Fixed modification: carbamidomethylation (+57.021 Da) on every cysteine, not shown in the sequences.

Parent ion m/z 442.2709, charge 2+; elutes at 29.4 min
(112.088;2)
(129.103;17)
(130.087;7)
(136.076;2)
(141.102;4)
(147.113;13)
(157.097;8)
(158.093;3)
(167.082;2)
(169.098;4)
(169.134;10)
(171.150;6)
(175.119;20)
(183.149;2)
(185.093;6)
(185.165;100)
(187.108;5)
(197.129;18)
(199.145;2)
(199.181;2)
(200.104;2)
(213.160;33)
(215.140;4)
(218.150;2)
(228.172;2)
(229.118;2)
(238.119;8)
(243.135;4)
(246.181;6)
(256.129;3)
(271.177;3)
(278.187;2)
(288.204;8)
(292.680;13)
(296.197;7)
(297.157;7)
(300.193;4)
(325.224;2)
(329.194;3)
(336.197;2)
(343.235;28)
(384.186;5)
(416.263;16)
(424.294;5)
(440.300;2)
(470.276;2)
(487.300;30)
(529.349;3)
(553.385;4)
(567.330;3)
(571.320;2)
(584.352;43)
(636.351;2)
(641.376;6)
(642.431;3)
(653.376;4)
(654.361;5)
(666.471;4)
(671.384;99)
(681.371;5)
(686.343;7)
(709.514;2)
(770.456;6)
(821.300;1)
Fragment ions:
m/z 175.119: y(1) +R
m/z 288.204: y(2) +L
m/z 416.263: y(3) +Q
m/z 487.300: y(4) +A
m/z 584.352: y(5) +P
m/z 292.680: y(5)^2
m/z 671.384: y(6) +S
m/z 336.197: y(6)^2
m/z 770.456: y(7) +V
m/z 213.160: b(2) +LV
m/z 300.193: b(3) +S
m/z 158.093: y(1)-17
m/z 271.177: y(2)-17
m/z 470.276: y(4)-17
m/z 567.330: y(5)-17
m/z 653.376: y(6)-18
m/z 654.361: y(6)-17
m/z 185.165: a(2)
m/z 141.102: internal PA-28
m/z 157.097: internal SP-28
m/z 167.082: internal SP-18
m/z 169.098: internal PA
m/z 185.093: internal SP
m/z 187.108: internal VS
m/z 200.104: internal AQ
m/z 238.119: internal SPA-18
m/z 256.129: internal SPA
m/z 297.157: internal PAQ
m/z 384.186: internal SPAQ
m/z 112.088: immonium R-17
Candidates:
1) LVSPAQLR (firm, 99%)
Formula: C39H70N12O11
Precursor mass error: -1.6 ppm
Intensity explained: 70%
Bond coverage: 7 of 7
Observed mass: 882.527 Da
Residues whose order the peaks leave open: none

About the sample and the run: Sample origin: Homo sapiens. Fragmentation method: HCD.